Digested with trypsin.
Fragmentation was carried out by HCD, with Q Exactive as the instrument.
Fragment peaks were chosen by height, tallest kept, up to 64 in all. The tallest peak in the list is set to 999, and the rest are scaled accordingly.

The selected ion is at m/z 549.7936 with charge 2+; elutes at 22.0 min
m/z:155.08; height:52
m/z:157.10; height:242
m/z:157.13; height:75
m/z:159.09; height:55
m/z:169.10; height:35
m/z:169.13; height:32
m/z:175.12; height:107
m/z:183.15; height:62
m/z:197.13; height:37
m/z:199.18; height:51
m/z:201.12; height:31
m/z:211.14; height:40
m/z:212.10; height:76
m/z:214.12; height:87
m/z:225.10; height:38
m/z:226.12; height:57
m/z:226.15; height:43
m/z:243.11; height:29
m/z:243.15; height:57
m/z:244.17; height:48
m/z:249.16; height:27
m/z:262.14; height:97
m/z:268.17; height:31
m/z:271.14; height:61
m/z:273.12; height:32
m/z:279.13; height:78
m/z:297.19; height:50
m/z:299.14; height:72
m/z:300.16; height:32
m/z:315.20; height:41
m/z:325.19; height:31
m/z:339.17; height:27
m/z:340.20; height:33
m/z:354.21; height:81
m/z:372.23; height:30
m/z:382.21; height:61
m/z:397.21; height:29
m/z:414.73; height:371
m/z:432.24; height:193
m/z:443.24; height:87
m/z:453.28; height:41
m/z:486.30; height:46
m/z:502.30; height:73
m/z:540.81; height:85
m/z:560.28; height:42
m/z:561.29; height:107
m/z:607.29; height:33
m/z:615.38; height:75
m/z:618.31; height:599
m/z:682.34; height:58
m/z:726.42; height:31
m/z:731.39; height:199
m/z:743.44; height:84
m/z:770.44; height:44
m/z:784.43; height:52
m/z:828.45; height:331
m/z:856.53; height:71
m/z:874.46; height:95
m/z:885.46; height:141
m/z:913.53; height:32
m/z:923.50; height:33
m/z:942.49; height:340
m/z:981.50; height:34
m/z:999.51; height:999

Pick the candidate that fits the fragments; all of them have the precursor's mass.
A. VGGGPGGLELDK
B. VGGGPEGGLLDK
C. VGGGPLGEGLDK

C
The number of matched b and y ions is 11 for A, 11 for B and 14 for C.

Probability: 99%
Fragment ions:
155.08,int. GP
157.10,b2
183.15,int. PL-28
211.14,int. PL
212.10,int. GGP
214.12,b3
243.15,a4
262.14,y2
268.17,int. GPL
271.14,b4
300.16,int. LGE
325.19,int. GGPL
414.73,y8^2+
432.24,y4
443.24,y9^2+
561.29,y5
618.31,y6
731.39,y7
828.45,y8
885.46,y9
942.49,y10
981.50,y11-18
999.51,y11